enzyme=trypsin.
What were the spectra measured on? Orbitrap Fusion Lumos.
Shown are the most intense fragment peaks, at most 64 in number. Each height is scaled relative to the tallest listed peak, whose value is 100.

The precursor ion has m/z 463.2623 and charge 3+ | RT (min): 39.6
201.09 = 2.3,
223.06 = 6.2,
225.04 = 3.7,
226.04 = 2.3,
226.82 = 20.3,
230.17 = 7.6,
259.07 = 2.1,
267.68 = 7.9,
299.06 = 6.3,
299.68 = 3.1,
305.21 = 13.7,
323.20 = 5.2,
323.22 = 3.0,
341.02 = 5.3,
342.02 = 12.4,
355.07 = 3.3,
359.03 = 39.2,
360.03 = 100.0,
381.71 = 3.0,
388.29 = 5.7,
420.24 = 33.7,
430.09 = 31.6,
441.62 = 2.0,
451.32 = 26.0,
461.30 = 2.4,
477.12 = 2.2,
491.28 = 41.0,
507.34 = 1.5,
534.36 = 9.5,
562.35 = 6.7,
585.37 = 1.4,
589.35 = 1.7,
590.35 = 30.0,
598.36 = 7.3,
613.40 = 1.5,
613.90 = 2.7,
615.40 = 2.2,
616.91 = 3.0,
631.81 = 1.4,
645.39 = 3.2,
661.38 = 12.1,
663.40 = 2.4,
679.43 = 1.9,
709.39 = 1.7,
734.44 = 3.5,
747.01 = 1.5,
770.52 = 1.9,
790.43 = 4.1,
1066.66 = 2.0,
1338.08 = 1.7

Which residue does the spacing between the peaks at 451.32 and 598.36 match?
Observed 147.04, residue mass 147.04, matched to methionine (M) with oxidation.

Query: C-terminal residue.
Lysine [K].

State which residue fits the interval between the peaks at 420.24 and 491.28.
It works out to 71.04, which fits alanine (A) (residue mass 71.04).

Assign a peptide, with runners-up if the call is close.
[+304.2071]-DAVAEM[+15.9949]K[+304.2071] (almost certain)

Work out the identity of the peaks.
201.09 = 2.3 ?,
223.06 = 6.2 ?,
225.04 = 3.7 ?,
226.04 = 2.3 ?,
226.82 = 20.3 ?,
230.17 = 7.6 ?,
259.07 = 2.1 ?,
267.68 = 7.9 y2-64(2+),
299.06 = 6.3 ?,
299.68 = 3.1 y2(2+),
305.21 = 13.7 tag ion,
323.20 = 5.2 ?,
323.22 = 3.0 ?,
341.02 = 5.3 ?,
342.02 = 12.4 ?,
355.07 = 3.3 ?,
359.03 = 39.2 ?,
360.03 = 100.0 ?,
381.71 = 3.0 ?,
388.29 = 5.7 ?,
420.24 = 33.7 b1,
430.09 = 31.6 ?,
441.62 = 2.0 ?,
451.32 = 26.0 y1,
461.30 = 2.4 ?,
477.12 = 2.2 ?,
491.28 = 41.0 b2,
507.34 = 1.5 ?,
534.36 = 9.5 y2-64,
562.35 = 6.7 a3,
585.37 = 1.4 ?,
589.35 = 1.7 ?,
590.35 = 30.0 b3,
598.36 = 7.3 y2,
613.40 = 1.5 ?,
613.90 = 2.7 ?,
615.40 = 2.2 ?,
616.91 = 3.0 ?,
631.81 = 1.4 ?,
645.39 = 3.2 ?,
661.38 = 12.1 b4,
663.40 = 2.4 y3-64,
679.43 = 1.9 ?,
709.39 = 1.7 y3-18,
734.44 = 3.5 y4-64,
747.01 = 1.5 ?,
770.52 = 1.9 ?,
790.43 = 4.1 b5,
1066.66 = 2.0 ?,
1338.08 = 1.7 ?

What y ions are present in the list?
y1 and y2.

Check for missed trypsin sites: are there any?
Count: 0.